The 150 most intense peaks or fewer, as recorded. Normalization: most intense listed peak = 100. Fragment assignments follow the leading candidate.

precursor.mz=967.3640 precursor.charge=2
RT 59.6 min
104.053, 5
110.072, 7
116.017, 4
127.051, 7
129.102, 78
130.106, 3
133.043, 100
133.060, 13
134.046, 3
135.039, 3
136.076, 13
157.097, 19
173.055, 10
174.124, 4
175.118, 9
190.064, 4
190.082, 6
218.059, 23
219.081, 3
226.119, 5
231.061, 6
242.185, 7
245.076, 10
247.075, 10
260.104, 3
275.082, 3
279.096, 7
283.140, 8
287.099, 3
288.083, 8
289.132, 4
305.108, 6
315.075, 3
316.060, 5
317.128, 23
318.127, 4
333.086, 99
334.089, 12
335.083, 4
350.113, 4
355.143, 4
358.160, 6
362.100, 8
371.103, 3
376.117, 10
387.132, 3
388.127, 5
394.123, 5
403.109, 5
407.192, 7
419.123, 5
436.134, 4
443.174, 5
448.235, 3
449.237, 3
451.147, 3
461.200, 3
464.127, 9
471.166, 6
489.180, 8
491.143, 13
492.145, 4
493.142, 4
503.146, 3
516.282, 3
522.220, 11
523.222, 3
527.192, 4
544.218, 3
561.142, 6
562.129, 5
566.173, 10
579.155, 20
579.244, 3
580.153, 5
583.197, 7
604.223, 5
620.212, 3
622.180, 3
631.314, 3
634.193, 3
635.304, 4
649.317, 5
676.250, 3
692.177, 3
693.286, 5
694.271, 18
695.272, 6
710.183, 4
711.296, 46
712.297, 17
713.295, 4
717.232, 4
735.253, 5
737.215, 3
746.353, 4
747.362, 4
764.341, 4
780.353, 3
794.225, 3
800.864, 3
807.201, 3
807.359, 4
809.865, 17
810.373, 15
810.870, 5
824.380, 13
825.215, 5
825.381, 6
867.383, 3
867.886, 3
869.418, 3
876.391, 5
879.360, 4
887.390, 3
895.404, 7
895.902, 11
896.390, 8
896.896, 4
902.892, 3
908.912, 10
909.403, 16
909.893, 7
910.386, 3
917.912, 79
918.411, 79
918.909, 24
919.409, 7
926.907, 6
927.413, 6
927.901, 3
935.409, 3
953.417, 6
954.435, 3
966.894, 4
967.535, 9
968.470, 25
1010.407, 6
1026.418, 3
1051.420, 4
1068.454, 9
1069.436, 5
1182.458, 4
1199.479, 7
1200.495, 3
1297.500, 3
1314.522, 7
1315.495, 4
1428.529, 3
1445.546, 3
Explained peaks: 104.05 is immonium M | 129.10 is a2 | 130.11 is a2 M+1 | 133.04 is immonium C(cam) | 133.06 is y1 | 134.05 is immonium C(cam) M+1 | 136.08 is immonium Y | 157.10 is b2 | 173.06 is y2-NH3 | 190.08 is y2 | 287.10 is y3-H2O | 288.08 is y3-NH3 | 289.13 is a3 | 305.11 is y3 | 317.13 is b3 | 333.09 is int(C[Carbamidomethyl]GD) | 334.09 is int(C[Carbamidomethyl]GD) M+1 | 358.16 is int(DEI) | 362.10 is int(DMD) | 376.12 is int(MDE) | 394.12 is int(YDD) | 403.11 is y4-NH3 | 407.19 is int(KYD) | 419.12 is int(GDMD) | 451.15 is int(YDDG) | 464.13 is int(C[Carbamidomethyl]GDM) | 471.17 is b5-H2O | 489.18 is b5 | 491.14 is int(DMDE) | 492.15 is int(DMDE) M+1 | 493.14 is int(DMDM) | 522.22 is int(KYDD) | 523.22 is int(KYDD) M+1 | 566.17 is y5-NH3 | 583.20 is y5 | 620.21 is b6 | 693.29 is y6-H2O | 694.27 is y6-NH3 | 695.27 is y6-NH3 M+1 | 711.30 is y6 | 712.30 is y6 M+1 | 713.30 is y6 M+2 | 717.23 is b7-H2O | 735.25 is b7 | 807.36 is y7-NH3 | 824.38 is y7 | 825.38 is y7 M+1 | 935.41 is y8-H2O | 953.42 is y8 | 1051.42 is y9-NH3 | 1068.45 is y9 | 1182.46 is y10-NH3 | 1199.48 is y10 | 1297.50 is y11-NH3 | 1314.52 is y11 | 1428.53 is y12-NH3 | 1445.55 is y12
Best candidate: GVC[Carbamidomethyl]GDMDMDEIKYDDGN (prob. 99%)
Mods: carbamidomethylation on C3
Calculated monoisotopic mass: 1932.7176 Da
Explained intensity: 51%
Bonds covered: 13 of 16
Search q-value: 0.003
Stretches of unproven order: G1-V2, G4-D5, Y13-D14

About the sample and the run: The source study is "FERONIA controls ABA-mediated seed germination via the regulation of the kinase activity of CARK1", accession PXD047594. Taxon: Arabidopsis thaliana. The sample: material: immunoprecipitated protein; extract: immunoprecipitation, tryptic digest. Digestion was done with trypsin. Note that the data were acquired on Q Exactive HF with HCD fragmentation.